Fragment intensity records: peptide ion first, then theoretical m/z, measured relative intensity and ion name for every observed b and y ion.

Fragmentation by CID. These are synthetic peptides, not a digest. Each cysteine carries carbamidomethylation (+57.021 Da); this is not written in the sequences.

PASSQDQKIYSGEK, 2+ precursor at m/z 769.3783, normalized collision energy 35
256.129 5 b3
276.155 1 y2
333.177 9 y3
343.161 3 b4
420.209 27 y4
471.220 7 b5
476.759 1 y8^2
478.246 1 b9^2
534.272 1 y9^2
559.777 1 b10^2
583.272 63 y5
586.247 45 b6
598.301 4 y10^2
603.293 3 b11^2
631.804 1 b12^2
641.817 19 y11^2
685.333 100 y12^2
696.326 52 b13^2
696.356 52 y6
714.305 8 b7
720.852 40 y13^2
824.451 23 y7
842.400 20 b8
952.510 51 y8
955.484 29 b9
1067.537 38 y9
1118.548 24 b10
1195.595 10 y10
1205.580 10 b11
1262.601 4 b12
1282.627 12 y11
1369.659 11 y12
1391.644 8 b13
1440.697 2 y13

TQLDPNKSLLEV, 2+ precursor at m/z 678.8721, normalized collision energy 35
230.114 7 b2
247.129 6 y2
343.198 8 b3
360.213 5 y3
399.211 1 b7^2
450.263 1 y8^2
458.225 14 b4
473.297 1 y4
499.269 3 b9^2
555.811 14 b10^2
560.329 1 y5
620.333 100 b11^2
628.348 1 y11^2
669.320 3 b6
688.424 1 y6
797.415 6 b7
802.467 1 y7
884.447 3 b8
899.520 12 y8
997.531 17 b9
1014.547 6 y9
1110.615 41 b10
1127.631 7 y10
1239.658 1 b11

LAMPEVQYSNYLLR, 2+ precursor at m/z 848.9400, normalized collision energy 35
288.203 1 y2
316.169 1 b3
401.287 2 y3
413.222 1 b4
464.748 1 y7^2
542.264 1 b5
564.350 2 y4
578.311 1 y9^2
641.333 4 b6
678.393 3 y5
691.359 100 y11^2
756.879 37 y12^2
765.425 9 y6
769.391 4 b7
792.398 1 y13^2
928.489 13 y7
932.455 3 b8
1019.487 1 b9
1056.547 16 y8
1133.530 1 b10
1155.616 7 y9
1284.658 2 y10
1296.593 1 b11
1381.711 15 y11
1409.677 1 b12
1512.752 1 y12
1522.761 2 b13
1583.789 1 y13